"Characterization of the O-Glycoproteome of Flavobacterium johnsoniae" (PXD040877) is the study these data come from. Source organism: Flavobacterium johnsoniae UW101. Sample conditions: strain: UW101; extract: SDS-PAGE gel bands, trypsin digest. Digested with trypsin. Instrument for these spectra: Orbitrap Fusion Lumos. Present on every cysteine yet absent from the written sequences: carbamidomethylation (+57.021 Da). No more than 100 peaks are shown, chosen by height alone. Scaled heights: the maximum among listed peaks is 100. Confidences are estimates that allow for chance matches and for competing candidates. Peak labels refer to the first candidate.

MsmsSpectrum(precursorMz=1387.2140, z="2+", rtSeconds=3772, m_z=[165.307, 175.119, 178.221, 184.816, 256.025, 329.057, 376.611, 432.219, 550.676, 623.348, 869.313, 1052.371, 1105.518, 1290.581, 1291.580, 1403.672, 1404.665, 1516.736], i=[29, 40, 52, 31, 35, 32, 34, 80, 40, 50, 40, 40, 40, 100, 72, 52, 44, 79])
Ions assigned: 175.12 y1; 432.22 y4; 1290.58 y12; 1291.58 y12 13C; 1403.67 y13; 1404.67 y13 13C; 1516.74 y14
Best hit: ANGLVTLLDNFVIIADMNLAQDAADR
Confidence: 60%
Neutral mass: 2772.413 Da